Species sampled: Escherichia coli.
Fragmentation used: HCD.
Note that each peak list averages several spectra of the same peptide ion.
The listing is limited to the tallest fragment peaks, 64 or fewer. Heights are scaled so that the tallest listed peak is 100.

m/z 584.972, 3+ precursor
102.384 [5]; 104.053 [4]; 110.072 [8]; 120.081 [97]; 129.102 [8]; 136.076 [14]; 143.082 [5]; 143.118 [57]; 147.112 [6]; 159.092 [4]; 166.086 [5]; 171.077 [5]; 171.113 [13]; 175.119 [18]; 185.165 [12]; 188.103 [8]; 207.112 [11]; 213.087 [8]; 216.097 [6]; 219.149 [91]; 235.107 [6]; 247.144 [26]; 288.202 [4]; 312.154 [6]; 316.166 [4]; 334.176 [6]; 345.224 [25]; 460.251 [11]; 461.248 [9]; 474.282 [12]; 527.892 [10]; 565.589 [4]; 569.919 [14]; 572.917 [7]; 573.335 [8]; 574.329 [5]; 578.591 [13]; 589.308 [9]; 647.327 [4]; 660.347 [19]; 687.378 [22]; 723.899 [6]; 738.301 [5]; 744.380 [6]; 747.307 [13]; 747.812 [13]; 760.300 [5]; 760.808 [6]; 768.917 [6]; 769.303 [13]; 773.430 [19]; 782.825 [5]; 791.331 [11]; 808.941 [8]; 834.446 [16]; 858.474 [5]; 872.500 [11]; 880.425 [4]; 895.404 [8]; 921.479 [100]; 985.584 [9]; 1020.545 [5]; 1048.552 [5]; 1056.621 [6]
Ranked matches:
#1 N[Deamidated]TTQNHALVLADWLR (50%)
#2 NTTQN[Deamidated]HALVLADWLR (35%)
Species: Escherichia coli
Fragment assignments (first sequence):
102.384 [5] "unknown"; 104.053 [4] "unknown"; 110.072 [8] "imm(H)"; 120.081 [97] "unknown"; 129.102 [8] "unknown"; 136.076 [14] "unknown"; 143.082 [5] "unknown"; 143.118 [57] "unknown"; 147.112 [6] "unknown"; 159.092 [4] "imm(W)"; 166.086 [5] "unknown"; 171.077 [5] "unknown"; 171.113 [13] "unknown"; 175.119 [18] "y1"; 185.165 [12] "unknown"; 188.103 [8] "unknown"; 207.112 [11] "unknown"; 213.087 [8] "unknown"; 216.097 [6] "unknown"; 219.149 [91] "unknown"; 235.107 [6] "unknown"; 247.144 [26] "unknown"; 288.202 [4] "y2"; 312.154 [6] "unknown"; 316.166 [4] "unknown"; 334.176 [6] "unknown"; 345.224 [25] "unknown"; 460.251 [11] "unknown"; 461.248 [9] "unknown"; 474.282 [12] "y3"; 527.892 [10] "unknown"; 565.589 [4] "unknown"; 569.919 [14] "unknown"; 572.917 [7] "unknown"; 573.335 [8] "unknown"; 574.329 [5] "unknown"; 578.591 [13] "unknown"; 589.308 [9] "y4"; 647.327 [4] "unknown"; 660.347 [19] "y5"; 687.378 [22] "unknown"; 723.899 [6] "unknown"; 738.301 [5] "unknown"; 744.380 [6] "unknown"; 747.307 [13] "unknown"; 747.812 [13] "unknown"; 760.300 [5] "unknown"; 760.808 [6] "unknown"; 768.917 [6] "y13^2+"; 769.303 [13] "unknown"; 773.430 [19] "y6"; 782.825 [5] "unknown"; 791.331 [11] "unknown"; 808.941 [8] "unknown"; 834.446 [16] "unknown"; 858.474 [5] "unknown"; 872.500 [11] "y7"; 880.425 [4] "unknown"; 895.404 [8] "unknown"; 921.479 [100] "unknown"; 985.584 [9] "y8"; 1020.545 [5] "unknown"; 1048.552 [5] "unknown"; 1056.621 [6] "y9"